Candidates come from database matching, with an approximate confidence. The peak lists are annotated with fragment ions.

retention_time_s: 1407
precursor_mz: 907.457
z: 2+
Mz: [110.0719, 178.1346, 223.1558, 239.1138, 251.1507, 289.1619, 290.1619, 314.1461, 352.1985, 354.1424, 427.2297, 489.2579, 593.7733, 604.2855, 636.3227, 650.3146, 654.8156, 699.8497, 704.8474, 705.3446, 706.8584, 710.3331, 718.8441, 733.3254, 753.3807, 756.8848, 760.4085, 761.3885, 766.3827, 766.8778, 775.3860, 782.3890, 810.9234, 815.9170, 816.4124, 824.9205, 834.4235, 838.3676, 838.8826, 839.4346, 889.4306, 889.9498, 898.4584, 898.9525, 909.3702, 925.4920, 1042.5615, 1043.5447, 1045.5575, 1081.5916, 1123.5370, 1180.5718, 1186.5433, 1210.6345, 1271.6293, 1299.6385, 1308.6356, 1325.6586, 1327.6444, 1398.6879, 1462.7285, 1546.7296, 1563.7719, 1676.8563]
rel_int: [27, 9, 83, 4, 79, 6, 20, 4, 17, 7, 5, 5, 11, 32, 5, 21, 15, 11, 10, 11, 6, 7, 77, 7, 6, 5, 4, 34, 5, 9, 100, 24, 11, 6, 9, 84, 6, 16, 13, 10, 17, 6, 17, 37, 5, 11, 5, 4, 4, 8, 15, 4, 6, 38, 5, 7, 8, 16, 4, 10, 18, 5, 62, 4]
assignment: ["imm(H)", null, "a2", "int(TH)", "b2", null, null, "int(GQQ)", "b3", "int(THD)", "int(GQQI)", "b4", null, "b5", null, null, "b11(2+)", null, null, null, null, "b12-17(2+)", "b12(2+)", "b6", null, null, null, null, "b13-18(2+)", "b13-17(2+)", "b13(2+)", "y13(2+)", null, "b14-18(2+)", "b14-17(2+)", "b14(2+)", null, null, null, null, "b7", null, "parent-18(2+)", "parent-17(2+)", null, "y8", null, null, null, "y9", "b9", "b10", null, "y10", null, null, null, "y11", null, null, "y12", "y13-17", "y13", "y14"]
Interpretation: HITHDERPHGQQIVF (0.99)
PTMs: none
Chemical formula: C80H120N26O23
Calculated mass: 1812.9020 Da
Share of listed intensity explained: 75%
Bond coverage: 13 of 14
Source protein: BTB/POZ domain-containing adapter for CUL3-mediated RhoA degradation protein 1 (KCTD13, Q8WZ19)
Precursor neutral mass: 1812.899 Da
Order taken from the database: P8-H9

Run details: Taxonomy: Homo sapiens. Ion dissociation was performed by HCD.